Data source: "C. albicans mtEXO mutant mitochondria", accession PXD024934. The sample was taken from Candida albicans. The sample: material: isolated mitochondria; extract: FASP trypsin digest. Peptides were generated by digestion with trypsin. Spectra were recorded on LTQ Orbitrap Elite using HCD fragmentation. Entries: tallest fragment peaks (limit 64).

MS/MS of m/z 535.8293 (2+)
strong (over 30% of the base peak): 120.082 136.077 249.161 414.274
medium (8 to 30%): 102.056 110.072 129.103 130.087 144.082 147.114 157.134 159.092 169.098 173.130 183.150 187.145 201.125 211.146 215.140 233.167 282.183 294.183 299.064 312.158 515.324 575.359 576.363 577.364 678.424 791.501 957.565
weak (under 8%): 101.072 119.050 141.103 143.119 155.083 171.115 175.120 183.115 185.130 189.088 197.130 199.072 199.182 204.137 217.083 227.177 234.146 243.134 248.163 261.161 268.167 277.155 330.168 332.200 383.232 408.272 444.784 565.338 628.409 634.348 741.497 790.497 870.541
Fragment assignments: 147.114 -> y1 +K, 414.274 -> y4 +PGL, 515.324 -> y5 +T, 628.409 -> y6 +L, 741.497 -> y7 +L, 870.541 -> y8 +E, 957.565 -> y9 +S, 201.125 -> b2 +LS, 330.168 -> b3 +E, 129.103 -> y1-H2O, 130.087 -> y1-NH3, 249.161 -> y5-H2O(2+), 183.115 -> b2-H2O, 312.158 -> b3-H2O, 173.130 -> a2, 268.167 -> PGL internal, 102.056 -> Imm-E
Ranking:
  LSELLTPGLK - 99%
Chemical formula: C49H87N11O15 | Calculated monoisotopic mass: 1069.6383 Da | Mass error: +5.4 ppm | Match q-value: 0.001 | Protein: Mitochondrial outer membrane protein porin (POR1, P83781) | Protein's organism: Candida albicans | Order taken from the database: P7-L9